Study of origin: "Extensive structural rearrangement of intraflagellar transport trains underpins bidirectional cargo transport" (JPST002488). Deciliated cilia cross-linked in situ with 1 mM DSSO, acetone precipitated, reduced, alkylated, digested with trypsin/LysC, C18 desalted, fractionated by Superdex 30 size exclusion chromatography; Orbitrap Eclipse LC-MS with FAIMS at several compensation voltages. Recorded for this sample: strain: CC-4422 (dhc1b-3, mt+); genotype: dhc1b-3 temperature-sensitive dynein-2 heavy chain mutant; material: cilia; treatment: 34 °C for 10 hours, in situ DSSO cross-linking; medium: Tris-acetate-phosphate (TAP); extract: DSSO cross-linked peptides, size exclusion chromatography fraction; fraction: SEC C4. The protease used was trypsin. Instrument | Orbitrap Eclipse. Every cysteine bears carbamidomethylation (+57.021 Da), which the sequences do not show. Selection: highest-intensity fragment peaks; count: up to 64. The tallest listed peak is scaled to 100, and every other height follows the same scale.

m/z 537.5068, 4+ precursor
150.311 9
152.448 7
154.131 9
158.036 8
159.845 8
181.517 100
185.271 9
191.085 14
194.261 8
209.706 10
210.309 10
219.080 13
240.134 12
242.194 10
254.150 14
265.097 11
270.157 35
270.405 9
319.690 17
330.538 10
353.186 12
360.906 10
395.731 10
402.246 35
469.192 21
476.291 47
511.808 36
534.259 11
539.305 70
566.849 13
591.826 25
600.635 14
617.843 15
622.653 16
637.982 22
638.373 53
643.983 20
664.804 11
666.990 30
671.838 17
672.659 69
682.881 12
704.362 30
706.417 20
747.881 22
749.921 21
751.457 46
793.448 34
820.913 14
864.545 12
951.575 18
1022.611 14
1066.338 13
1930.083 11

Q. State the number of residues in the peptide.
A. Its length is 19 residues.

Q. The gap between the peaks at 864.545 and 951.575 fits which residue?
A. Gap: 87.030 | Match: serine (S) | Residue mass: 87.032

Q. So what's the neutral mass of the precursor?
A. Multiplying (m/z − 1.00728) by 4 gives a neutral mass of 2145.998 Da.

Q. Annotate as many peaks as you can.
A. 402.246: y(4); 539.305: y(5); 270.157: y(5)²⁺; 638.373: y(6); 319.690: y(6)²⁺; 751.457: y(7); 864.545: y(8); 951.575: y(9); 476.291: y(9)²⁺; 1022.611: y(10); 511.808: y(10)²⁺; 591.826: y(11)²⁺; 671.838: y(12)²⁺; 600.635: y(16)³⁺; 672.659: y(18)³⁺; 219.080: b(2); 191.085: a(2)

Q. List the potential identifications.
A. MSEKEAECCASILVHAVGR (near certain, 99%)

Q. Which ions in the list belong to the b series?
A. b2.

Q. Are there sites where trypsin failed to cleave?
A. The chain stayed uncut after K4, which makes 1.

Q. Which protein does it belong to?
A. Uncharacterized protein (CHLRE_09g417200v5, A8J538), residues 73 to 91.